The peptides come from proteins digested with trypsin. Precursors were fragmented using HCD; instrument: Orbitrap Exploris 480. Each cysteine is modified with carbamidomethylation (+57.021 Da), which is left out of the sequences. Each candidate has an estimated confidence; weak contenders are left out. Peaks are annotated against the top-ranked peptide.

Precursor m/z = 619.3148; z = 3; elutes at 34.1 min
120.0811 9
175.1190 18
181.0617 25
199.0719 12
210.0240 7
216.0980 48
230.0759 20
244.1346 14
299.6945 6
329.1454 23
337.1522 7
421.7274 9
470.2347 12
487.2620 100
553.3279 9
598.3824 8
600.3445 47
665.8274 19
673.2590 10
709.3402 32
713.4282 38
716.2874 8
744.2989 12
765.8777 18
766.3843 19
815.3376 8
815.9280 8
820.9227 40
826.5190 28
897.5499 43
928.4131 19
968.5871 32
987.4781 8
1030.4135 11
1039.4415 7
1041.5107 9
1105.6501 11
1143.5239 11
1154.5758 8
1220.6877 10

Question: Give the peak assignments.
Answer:
- imm. F, 120.0811
- y1, 175.1190
- b2-NH3, 199.0719
- b2, 216.0980
- y4^2, 244.1346
- y4-NH3, 470.2347
- y4, 487.2620
- y10^2, 553.3279
- y5, 600.3445
- y6, 713.4282
- y15^2, 820.9227
- y7, 826.5190
- y8, 897.5499
- y9, 968.5871
- b10, 1030.4135
- y10, 1105.6501

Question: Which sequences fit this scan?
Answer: SQGSEFDHAALILPSQR 99%

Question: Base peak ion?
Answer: m/z 487.2620 is identified as y4, representing the last 4 residues (PSQR), charge 1+.

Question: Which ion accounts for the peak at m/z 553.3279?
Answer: At m/z 553.3279: y10^2, corresponding to the last 10 residues (HAALILPSQR), charge 2+.